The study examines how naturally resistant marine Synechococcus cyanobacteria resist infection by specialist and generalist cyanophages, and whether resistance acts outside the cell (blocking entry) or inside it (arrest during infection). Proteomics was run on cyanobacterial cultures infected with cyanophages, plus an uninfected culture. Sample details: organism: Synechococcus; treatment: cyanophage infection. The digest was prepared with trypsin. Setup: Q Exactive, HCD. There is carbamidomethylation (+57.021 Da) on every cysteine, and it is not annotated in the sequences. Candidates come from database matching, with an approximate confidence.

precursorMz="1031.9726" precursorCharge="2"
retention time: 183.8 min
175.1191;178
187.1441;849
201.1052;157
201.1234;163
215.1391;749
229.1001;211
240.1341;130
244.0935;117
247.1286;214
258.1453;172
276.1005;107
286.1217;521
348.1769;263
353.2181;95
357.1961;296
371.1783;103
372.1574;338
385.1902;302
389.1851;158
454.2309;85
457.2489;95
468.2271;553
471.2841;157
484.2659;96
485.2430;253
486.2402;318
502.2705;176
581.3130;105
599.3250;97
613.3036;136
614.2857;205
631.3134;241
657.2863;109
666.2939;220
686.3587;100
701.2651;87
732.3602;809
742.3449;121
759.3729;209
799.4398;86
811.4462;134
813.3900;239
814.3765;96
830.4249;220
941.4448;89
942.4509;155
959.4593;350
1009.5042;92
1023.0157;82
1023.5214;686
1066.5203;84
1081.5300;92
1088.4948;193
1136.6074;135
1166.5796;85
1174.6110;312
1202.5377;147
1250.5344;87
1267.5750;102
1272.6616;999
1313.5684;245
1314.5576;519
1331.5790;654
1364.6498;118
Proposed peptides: none found